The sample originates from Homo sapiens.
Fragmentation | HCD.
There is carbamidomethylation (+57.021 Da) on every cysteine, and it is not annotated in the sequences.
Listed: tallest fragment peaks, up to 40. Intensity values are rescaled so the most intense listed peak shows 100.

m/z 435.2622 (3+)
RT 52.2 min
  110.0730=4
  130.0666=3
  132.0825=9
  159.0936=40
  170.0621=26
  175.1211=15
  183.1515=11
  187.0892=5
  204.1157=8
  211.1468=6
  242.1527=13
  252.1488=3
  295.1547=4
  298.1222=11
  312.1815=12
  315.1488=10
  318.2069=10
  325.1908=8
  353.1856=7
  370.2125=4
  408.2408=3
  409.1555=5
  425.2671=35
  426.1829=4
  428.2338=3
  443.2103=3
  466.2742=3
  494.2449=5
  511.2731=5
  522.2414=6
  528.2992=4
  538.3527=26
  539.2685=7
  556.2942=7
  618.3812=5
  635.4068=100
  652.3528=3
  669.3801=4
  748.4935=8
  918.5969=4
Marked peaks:
110.0730 imm. H
159.0936 imm. W
175.1211 y1
183.1515 int. LP-CO
211.1468 int. LP
242.1527 int. AGL
295.1547 y2-NH3
298.1222 b2-NH3
312.1815 y2
315.1488 b2
318.2069 y5++
370.2125 int. QAGL
408.2408 y3-NH3
425.2671 y3
426.1829 b4-NH3
443.2103 b4
528.2992 a5
538.3527 y4
539.2685 b5-NH3
556.2942 b5
618.3812 y5-NH3
635.4068 y5
652.3528 b6-NH3
669.3801 b6
748.4935 y6
918.5969 y8
Rank 1: WQAGLLPLLHR - near certain
Molecular formula: C62H98N18O13
Theoretical neutral mass: 1302.7561 Da
Precursor mass error: +6.7 ppm
Backbone bonds with an ion: 9 of 10
Stretches of unproven order: W1-Q2